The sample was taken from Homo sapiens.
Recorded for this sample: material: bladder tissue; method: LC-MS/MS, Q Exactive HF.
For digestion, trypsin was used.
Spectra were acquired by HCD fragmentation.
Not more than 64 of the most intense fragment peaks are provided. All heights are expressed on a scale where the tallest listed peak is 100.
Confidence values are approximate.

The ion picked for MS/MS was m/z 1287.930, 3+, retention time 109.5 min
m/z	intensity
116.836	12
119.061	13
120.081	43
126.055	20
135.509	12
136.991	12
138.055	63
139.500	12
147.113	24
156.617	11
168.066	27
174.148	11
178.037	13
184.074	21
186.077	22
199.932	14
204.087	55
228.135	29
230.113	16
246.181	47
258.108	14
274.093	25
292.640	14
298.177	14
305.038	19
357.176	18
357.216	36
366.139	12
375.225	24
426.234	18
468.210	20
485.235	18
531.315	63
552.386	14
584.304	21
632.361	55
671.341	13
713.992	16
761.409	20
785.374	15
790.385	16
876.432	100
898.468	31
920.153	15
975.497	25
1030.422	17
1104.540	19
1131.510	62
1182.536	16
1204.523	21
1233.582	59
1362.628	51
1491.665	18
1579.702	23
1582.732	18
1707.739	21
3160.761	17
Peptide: VQGEAVSNIQENTQTPTVQEESEEEEVDETGVEVK picked at isotope +1 0.90
Modifications: none; Molecular formula: C158H254N42O70; Calculated monoisotopic mass: 3859.7607 Da; Order not fixed by the main ion series: V1-Q2, G3-A5, Q10-T15, P16-E20, E21-S22, G31-V32
Ions assigned:
116.836	12	?
119.061	13	?
120.081	43	?
126.055	20	?
135.509	12	?
136.991	12	?
138.055	63	?
139.500	12	?
147.113	24	y1
156.617	11	?
168.066	27	?
174.148	11	?
178.037	13	?
184.074	21	?
186.077	22	?
199.932	14	?
204.087	55	?
228.135	29	b2
230.113	16	int TQ
246.181	47	y2
258.108	14	int QE
274.093	25	?
292.640	14	?
298.177	14	int PTV
305.038	19	?
357.176	18	int VQE
357.216	36	y3-18
366.139	12	?
375.225	24	y3
426.234	18	int PTVQ
468.210	20	b5-17
485.235	18	b5
531.315	63	y5
552.386	14	?
584.304	21	b6
632.361	55	y6
671.341	13	b7
713.992	16	?
761.409	20	y7
785.374	15	b8
790.385	16	?
876.432	100	y8
898.468	31	b9
920.153	15	?
975.497	25	y9
1030.422	17	?
1104.540	19	y10
1131.510	62	y20(2+)
1182.536	16	?
1204.523	21	?
1233.582	59	y11
1362.628	51	y12
1491.665	18	y13
1579.702	23	?
1582.732	18	b15-17
1707.739	21	y15
3160.761	17	?